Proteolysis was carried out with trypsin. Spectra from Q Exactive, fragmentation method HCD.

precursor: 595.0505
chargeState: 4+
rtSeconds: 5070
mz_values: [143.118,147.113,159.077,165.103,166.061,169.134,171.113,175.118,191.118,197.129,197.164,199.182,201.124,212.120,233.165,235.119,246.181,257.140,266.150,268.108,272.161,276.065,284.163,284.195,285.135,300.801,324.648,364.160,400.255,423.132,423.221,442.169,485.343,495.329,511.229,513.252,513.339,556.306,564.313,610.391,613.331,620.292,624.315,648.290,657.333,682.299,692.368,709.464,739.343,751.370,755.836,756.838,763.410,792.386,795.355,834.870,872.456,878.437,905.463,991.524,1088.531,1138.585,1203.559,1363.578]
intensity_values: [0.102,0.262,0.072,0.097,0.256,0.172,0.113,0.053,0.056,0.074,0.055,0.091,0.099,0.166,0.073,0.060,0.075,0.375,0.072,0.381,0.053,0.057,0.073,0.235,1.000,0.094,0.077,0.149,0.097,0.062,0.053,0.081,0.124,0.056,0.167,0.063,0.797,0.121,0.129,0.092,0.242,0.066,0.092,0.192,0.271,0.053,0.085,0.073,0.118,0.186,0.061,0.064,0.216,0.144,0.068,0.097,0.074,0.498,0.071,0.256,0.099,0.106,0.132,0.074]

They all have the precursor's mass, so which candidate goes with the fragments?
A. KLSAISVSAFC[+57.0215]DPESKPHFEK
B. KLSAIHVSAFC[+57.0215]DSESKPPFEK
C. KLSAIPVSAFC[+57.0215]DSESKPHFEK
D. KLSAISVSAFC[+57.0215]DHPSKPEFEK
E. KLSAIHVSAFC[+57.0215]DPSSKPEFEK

Choose C, KLSAIPVSAFC[+57.0215]DSESKPHFEK. Count of matched b and y ions: 6 for A, 4 for B, 14 for C, 4 for D and 4 for E.

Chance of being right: 99%
Labelled peaks: b(5) at 513.339 | y(5) at 657.333 | y(1) at 147.113 | y(10) at 1203.559 | a(5) at 485.343 | y(9) at 1088.531 | b(4) at 400.255 | y(14)(2+) at 834.870 | b(6) at 610.391 | y(11) at 1363.578 | y(7) at 872.456 | b(7) at 709.464 | internal FC[+57.0215]D at 423.132 | y(12)(2+) at 755.836 | b(5)-H2O at 495.329 | y(11)(2+) at 682.299 | y(3) at 423.221 | internal LSA at 272.161
Another precursor seems to contribute: FHPEHFLDAQGNFVK, 3+, precursor 595.96. Ions: y(2) at 246.181 | b(2) at 285.135 | b(4) at 511.229 | y(5) at 564.313 | b(5) at 648.290 | y(6) at 692.368 | y(7) at 763.410 | b(6) at 795.355 | y(8) at 878.437 | y(9) at 991.524 | y(10) at 1138.585